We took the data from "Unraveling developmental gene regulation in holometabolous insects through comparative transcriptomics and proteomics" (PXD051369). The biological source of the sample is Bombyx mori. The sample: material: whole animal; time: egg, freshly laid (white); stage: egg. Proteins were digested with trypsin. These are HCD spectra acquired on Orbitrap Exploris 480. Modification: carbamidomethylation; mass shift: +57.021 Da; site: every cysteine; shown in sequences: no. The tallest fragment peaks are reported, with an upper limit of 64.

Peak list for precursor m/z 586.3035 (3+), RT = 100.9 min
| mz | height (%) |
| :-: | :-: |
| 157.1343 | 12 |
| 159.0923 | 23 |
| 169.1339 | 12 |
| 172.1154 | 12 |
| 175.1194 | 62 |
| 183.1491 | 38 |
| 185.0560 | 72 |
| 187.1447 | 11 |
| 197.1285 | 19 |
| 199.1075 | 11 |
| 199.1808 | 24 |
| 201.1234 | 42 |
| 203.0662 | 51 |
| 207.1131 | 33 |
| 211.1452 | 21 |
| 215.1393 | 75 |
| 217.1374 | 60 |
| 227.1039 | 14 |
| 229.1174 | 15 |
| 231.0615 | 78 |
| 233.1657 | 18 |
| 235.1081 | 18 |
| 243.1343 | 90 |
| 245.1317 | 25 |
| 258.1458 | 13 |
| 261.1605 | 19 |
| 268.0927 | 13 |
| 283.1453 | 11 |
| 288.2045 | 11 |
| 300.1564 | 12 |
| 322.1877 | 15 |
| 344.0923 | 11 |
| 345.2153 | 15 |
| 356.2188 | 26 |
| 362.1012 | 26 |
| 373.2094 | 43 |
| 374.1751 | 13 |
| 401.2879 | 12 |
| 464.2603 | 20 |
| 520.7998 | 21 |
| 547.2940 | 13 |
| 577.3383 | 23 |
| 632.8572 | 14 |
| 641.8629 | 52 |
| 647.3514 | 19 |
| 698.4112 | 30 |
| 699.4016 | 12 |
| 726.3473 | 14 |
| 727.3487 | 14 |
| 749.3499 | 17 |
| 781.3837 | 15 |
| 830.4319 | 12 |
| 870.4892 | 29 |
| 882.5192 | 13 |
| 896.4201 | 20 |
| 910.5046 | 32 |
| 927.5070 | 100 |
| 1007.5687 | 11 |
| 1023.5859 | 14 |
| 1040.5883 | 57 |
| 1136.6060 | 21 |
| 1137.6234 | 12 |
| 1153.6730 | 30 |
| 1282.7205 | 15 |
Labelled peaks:
373.2094  y3
870.4892  y7
927.5070  y8
464.2603  y8²⁺
1040.5883  y9
520.7998  y9²⁺
1153.6730  y10
577.3383  y10²⁺
1282.7205  y11
641.8629  y11²⁺
698.4112  y12²⁺
231.0615  b2
362.1012  b3
258.1458  y2-H2O
632.8572  y11-H2O²⁺
344.0923  b3-H2O
203.0662  a2
356.2188  int IEL
374.1751  int MIE
Assignment: DDMIELLGPRPFPEK (secure)
PTMs: none | Elemental formula: C79H125N19O24S | Calculated monoisotopic mass: 1755.8866 Da | Precursor mass error: +1.2 ppm | Matched intensity: 38% | Bonds covered: 8 of 14 | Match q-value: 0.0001 | Taxon: Bombyx mori | Neutral mass: 1755.889 Da | Order not shown by the fragments: P9-F12, P13-K15